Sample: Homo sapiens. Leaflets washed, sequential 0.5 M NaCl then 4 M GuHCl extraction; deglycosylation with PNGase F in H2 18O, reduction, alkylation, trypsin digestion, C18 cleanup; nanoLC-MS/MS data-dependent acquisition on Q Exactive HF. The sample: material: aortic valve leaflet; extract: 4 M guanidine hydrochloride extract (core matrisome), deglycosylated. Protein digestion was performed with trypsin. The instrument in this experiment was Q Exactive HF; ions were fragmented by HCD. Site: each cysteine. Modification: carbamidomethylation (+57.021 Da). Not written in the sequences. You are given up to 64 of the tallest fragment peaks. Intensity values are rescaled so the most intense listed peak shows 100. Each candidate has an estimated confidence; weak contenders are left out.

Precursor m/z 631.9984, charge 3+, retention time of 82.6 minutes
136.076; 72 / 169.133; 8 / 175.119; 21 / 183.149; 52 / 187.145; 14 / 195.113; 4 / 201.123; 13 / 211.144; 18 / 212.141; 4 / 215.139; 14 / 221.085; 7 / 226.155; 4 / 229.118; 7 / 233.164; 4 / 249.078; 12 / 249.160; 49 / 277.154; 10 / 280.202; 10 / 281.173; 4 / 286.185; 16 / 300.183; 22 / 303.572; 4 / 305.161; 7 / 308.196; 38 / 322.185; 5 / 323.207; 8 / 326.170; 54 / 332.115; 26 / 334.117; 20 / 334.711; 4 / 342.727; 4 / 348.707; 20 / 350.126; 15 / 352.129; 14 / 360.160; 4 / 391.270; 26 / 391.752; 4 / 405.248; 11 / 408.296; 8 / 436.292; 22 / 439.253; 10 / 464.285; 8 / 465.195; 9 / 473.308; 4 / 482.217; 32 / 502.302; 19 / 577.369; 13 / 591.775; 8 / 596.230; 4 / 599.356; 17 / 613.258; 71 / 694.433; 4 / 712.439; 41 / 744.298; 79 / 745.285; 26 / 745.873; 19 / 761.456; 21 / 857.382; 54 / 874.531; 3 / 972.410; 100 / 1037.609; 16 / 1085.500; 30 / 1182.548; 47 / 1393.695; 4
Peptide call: YLKPPIPLDLMMCFR, probability 99%
Molecular formula: C88H140N20O20S3 | Share of listed intensity explained: 74% | Protein: Prolargin (PRELP, P51888) | Location: 361-375 | Taxon: Homo sapiens | Precursor neutral mass: 1892.973 Da | Specificity: one end was not made by the enzyme
Fragment matches:
m/z 972.410: y7
m/z 744.298: y5
m/z 136.076: immonium Y
m/z 613.258: y4
m/z 326.170: int. PLD
m/z 857.382: y6
m/z 183.149: int. PI-CO
m/z 249.160: a2
m/z 1182.548: y9
m/z 712.439: b6
m/z 308.196: int. PPI
m/z 482.217: y3
m/z 1085.500: y8
m/z 300.183: b5++
m/z 436.292: int. LKPP
m/z 175.119: y1
m/z 502.302: b4
m/z 211.144: int. PI
m/z 599.356: b5
m/z 1037.609: b9
m/z 201.123: int. LD-CO
m/z 405.248: b3
m/z 277.154: b2
m/z 439.253: int. IPLD
m/z 465.195: y3-NH3
m/z 591.775: y9++
m/z 323.207: int. KPP
m/z 305.161: y2-NH3
m/z 229.118: int. LD
m/z 322.185: y2
m/z 596.230: y4-NH3
m/z 694.433: b6-H2O
m/z 195.113: int. PP
m/z 226.155: int. KP
m/z 360.160: int. DLM